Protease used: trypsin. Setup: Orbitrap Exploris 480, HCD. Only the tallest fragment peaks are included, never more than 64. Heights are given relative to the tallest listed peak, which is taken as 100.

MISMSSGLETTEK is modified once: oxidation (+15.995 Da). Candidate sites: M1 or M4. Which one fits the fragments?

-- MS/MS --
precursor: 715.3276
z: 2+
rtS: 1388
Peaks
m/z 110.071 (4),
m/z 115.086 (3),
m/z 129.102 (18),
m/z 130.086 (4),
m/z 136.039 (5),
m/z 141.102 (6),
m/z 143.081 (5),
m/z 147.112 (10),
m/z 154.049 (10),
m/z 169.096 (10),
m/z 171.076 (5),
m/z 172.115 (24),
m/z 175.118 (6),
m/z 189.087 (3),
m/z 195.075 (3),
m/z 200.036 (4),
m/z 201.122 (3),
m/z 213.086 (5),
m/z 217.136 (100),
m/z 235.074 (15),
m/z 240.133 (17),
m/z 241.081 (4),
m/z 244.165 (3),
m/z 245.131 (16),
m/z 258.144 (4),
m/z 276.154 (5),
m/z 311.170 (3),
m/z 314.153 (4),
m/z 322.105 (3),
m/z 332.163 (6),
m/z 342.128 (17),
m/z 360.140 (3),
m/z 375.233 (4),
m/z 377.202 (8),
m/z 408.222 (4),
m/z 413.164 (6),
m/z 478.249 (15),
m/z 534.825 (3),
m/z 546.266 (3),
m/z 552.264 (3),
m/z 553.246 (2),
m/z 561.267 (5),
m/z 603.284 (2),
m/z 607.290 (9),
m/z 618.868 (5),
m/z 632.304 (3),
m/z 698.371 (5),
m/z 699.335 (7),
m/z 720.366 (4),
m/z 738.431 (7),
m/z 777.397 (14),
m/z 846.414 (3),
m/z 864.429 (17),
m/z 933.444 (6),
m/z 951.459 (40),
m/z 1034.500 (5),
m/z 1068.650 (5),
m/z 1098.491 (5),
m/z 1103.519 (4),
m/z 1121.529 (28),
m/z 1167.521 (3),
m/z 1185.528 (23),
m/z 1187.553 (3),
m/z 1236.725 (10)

The site is M4, and the peptide is written MISM[Oxidation]SSGLETTEK. The site that agrees with b2 at 245.131, b3 at 332.163 and y11 at 1185.528 is M4 and not M1.

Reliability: 0.99
Interpreted peaks: {"129.102": "y1-18", "130.086": "y1-17", "147.112": "y1", "201.122": "IS internal", "217.136": "a2", "235.074": "SM[Oxidation] internal", "245.131": "b2", "258.144": "y2-18", "276.154": "y2", "314.153": "b3-18", "322.105": "SM[Oxidation]S internal", "332.163": "b3", "377.202": "y3", "478.249": "y4", "607.290": "y5", "777.397": "y7", "846.414": "y8-18", "864.429": "y8", "933.444": "y9-18", "951.459": "y9", "1034.500": "y10-64", "1098.491": "y10", "1121.529": "y11-64", "1167.521": "y11-18", "1185.528": "y11"}